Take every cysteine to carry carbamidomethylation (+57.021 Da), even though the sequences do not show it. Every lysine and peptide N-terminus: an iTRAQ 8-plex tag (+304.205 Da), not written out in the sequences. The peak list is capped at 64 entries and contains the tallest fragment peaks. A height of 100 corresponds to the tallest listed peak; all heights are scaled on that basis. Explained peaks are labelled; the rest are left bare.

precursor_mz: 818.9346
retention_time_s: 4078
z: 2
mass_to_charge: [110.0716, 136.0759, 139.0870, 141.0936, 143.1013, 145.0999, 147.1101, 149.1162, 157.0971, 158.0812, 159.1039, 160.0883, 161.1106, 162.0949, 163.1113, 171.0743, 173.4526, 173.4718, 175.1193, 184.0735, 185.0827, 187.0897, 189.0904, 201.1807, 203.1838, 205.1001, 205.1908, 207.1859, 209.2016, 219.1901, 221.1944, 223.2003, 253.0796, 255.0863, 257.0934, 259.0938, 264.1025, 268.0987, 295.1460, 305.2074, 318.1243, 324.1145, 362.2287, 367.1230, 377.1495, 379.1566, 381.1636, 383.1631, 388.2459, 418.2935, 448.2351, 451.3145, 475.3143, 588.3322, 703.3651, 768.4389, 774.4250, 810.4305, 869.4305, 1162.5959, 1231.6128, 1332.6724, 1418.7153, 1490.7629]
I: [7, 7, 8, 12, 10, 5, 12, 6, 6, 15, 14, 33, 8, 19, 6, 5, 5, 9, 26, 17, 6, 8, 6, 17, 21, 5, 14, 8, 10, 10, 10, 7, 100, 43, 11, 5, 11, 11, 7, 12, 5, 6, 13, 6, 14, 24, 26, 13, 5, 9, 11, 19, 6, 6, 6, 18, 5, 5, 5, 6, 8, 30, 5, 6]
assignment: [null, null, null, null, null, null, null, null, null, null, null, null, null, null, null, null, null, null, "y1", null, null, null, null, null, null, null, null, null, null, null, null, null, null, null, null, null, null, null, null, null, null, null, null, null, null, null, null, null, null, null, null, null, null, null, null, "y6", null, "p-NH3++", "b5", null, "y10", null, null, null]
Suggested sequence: TSNFDTVFFVR (prob. 90%)
PTMs: only the fixed ones
Molecular formula: C69[13C]7H113N18[15N]O21
Precursor error: -1.0 ppm
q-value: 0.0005
Order taken from the database: S2-D5, T6-V10

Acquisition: The sample was sourced from Sus scrofa domesticus. Experimental condition: run type: fraction series; strain: Duroc x Landrace x Large White crossbred; material: longissimus dorsi skeletal muscle; multiplexed diets: control (1.31% lysine), lysine deficiency (0.83% lysine), lysine rescue, pooled reference; fraction: 10. The digesting enzyme was trypsin. The instrument was Orbitrap Fusion, and the fragmentation method was HCD.